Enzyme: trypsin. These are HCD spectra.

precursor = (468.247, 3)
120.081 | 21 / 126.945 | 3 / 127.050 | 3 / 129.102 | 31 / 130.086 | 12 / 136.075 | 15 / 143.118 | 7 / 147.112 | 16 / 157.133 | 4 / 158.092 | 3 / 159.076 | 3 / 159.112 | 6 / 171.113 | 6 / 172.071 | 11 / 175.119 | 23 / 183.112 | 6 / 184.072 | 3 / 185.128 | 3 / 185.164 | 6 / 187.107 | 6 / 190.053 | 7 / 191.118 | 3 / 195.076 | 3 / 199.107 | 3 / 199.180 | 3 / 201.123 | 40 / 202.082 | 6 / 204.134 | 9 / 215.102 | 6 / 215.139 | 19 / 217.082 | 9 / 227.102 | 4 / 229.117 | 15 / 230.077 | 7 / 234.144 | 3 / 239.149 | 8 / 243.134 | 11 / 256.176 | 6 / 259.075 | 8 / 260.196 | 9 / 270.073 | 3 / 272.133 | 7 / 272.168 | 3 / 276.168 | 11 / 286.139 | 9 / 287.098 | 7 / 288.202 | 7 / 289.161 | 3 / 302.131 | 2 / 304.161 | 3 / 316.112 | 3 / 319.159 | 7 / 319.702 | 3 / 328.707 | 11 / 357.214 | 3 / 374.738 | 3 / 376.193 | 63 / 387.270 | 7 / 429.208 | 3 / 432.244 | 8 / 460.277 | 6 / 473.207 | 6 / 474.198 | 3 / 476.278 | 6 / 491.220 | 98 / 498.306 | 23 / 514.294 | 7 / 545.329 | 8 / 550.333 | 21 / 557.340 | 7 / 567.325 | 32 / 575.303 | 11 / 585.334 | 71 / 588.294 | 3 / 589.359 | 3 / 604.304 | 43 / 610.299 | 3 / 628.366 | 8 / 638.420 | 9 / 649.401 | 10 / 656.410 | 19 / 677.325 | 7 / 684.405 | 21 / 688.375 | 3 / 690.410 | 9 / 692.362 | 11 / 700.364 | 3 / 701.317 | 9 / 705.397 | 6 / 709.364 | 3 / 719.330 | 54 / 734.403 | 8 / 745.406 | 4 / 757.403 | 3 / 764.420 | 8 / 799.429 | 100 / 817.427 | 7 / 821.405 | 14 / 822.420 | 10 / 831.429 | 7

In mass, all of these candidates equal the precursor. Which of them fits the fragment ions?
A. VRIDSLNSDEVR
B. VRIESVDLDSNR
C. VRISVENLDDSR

B, which is VRIESVDLDSNR.

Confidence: very strong, 99%
Labelled peaks: y1 175.119 | y2 289.161 | y3 376.193 | y4 491.220 | y5 604.304 | y6 719.330 | b2 256.176 | b4 498.306 | b5 585.334 | b6 684.405 | b7 799.429 | y1-NH3 158.092 | y2-NH3 272.133 | y4-H2O 473.207 | y4-NH3 474.198 | y6-H2O 701.317 | b2-NH3 239.149 | b2-NH3++ 120.081 | b5-H2O 567.325 | a5 557.340 | a6 656.410 | internal SV-CO 159.112 | internal SN-H2O 184.072 | internal SV 187.107 | internal DL-CO 201.123 | internal SN 202.082 | internal VD 215.102 | internal IE-CO 215.139 | internal ES 217.082 | internal DL 229.117 | internal IE 243.134 | internal SVD 302.131